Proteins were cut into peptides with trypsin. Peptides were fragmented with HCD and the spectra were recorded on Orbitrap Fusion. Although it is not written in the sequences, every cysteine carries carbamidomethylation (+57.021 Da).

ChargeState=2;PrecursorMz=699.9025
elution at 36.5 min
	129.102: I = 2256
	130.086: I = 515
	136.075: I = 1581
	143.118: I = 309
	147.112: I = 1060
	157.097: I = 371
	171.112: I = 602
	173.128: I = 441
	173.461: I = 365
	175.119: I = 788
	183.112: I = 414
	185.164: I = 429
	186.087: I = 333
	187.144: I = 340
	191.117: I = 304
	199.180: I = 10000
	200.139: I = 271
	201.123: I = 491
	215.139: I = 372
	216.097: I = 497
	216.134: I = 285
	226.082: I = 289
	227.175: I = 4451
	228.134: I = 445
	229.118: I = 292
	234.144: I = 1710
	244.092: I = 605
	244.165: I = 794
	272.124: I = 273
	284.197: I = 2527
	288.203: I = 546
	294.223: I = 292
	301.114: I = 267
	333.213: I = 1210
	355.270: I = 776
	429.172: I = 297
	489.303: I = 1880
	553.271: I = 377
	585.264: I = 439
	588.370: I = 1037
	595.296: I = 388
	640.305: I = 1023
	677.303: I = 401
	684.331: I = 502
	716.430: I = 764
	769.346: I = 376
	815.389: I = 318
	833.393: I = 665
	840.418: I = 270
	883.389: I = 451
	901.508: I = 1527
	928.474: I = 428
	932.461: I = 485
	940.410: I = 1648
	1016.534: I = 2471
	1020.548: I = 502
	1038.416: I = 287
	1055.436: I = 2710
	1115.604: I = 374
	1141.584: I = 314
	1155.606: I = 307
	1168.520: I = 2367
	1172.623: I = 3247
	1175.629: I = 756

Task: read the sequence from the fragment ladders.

The precursor has m/z 699.9025 and charge 2+, which gives a neutral mass of 1397.790 Da.

Starting from water plus a proton (19.018), the y series reads from the C-terminus:
y1 147.112: +128.094 = K
y2 234.144: +87.032 = S
y3 333.213: +99.069 = V
y ion 489.303: +156.090 = a gap that fits R, or G + V (order open)
y ion 588.370: +99.067 = V
y ion 716.430: +128.060 = Q
y ion 901.508: +185.078 = a gap that fits A + N, or G + Q (order open)
y ion 1016.534: +115.026 = D
y ion 1115.604: +99.070 = V
y ion 1172.623: +57.019 = G
Whole peptide (MH+) minus the last y ion: 226.17 = a mass that would fit L/I + L/I

Starting from a proton (1.007), the b series reads from the N-terminus:
b2 227.175: +226.168 = a mass that would fit L/I + L/I
b3 284.197: +57.022 = G

Partial sequence: {226.168}GVD{185.078}QV{156.090}VSK.

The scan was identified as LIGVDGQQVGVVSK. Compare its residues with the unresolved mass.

226.168 = LI (calculated 226.168)
185.078 = GQ (calculated 185.080)
156.090 = GV (calculated 156.090)
The peptide's calculated mass is 1397.788 Da.

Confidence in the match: secure, 99%
Peak assignments: a2 (199.180), b2 (227.175), y12 (1172.623), b3 (284.197), y10 (1016.534), y1-18 (129.102), y5 (489.303), y2 (234.144), y9 (901.508), y3 (333.213), y1 (147.112), y6 (588.370), y7 (716.430), int. IG (171.112), y1-17 (130.086), int. QV (228.134), y11 (1115.604), int. GV (157.097), int. GQ (186.087), int. IG-28 (143.118), y12-17 (1155.606), int. DGQQ (429.172), y2-18 (216.134), int. GVD (272.124), int. QV-28 (200.139), int. DGQ (301.114)